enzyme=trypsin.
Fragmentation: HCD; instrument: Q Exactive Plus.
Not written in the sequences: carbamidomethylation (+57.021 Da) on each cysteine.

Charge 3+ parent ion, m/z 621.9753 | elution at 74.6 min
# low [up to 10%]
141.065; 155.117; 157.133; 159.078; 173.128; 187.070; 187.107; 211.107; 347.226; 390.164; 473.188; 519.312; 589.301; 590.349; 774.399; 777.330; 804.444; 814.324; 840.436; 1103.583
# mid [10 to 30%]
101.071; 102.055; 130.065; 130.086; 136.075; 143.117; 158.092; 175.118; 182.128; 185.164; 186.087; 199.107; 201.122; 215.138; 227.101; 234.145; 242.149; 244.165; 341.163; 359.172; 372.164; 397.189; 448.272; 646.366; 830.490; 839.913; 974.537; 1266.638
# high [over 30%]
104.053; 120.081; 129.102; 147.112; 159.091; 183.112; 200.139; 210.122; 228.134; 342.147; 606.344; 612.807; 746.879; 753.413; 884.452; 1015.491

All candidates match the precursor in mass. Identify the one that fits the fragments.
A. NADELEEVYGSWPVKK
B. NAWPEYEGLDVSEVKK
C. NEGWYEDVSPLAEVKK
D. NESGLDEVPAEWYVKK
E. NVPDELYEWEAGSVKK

Final answer: B, NAWPEYEGLDVSEVKK. Matching b and y ions: 3 for A, 10 for B, 1 for C, 1 for D and 1 for E.

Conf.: near certain
Assigned peaks: {"102.055": "imm E", "129.102": "y1-H2O", "130.086": "y1-NH3", "136.075": "imm Y", "147.112": "y1", "158.092": "a2", "159.091": "imm W", "186.087": "b2", "372.164": "b3", "390.164": "internal PEY", "590.349": "y5", "746.879": "y13²⁺", "804.444": "y7", "839.913": "y14²⁺", "974.537": "y9", "1103.583": "y10", "1266.638": "y11"}
Probable co-eluting peptide: QVMMFSATLSK [z=2] - b2 228.134, y2 234.145, y3 347.226, b3 359.172, y4 448.272, y5 519.312, y6 606.344, y7 753.413, y8 884.452, y9 1015.491